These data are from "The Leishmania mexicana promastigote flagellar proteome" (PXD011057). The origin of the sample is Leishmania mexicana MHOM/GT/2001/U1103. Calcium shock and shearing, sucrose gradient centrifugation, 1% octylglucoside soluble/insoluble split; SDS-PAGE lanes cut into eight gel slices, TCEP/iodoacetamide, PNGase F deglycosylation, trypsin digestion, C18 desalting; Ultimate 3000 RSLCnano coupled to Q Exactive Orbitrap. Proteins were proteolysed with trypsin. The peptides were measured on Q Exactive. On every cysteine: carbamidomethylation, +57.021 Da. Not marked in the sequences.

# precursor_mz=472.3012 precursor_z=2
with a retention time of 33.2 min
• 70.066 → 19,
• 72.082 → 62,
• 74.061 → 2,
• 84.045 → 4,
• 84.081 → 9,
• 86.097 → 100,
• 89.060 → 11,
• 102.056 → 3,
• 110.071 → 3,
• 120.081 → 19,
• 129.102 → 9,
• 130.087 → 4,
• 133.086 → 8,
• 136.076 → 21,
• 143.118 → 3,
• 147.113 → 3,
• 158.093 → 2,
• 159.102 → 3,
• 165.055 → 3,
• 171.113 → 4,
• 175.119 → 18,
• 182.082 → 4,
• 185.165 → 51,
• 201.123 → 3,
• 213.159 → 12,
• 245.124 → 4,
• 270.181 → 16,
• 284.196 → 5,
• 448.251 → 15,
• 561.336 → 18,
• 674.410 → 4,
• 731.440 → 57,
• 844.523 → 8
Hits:
* VLGLLSVSR, probability 0.99
Formula: C42H78N12O12; Mass error: +1.7 ppm; Matched intensity: 75%; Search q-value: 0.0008; Protein: RRP12 HEAT domain-containing protein (LMXM_32_2530, E9B492); Position in protein: 784-792; Residues whose order the peaks leave open: S6-S8
Peak annotations: 72.082 [imm V]; 86.097 [imm L/I]; 143.118 [internal LG-CO]; 158.093 [y1-NH3]; 171.113 [internal LG]; 175.119 [y1]; 185.165 [a2]; 201.123 [internal LS]; 213.159 [b2]; 245.124 [y2-NH3]; 270.181 [b3]; 284.196 [internal LGL]; 448.251 [y4]; 561.336 [y5]; 731.440 [y7]; 844.523 [y8]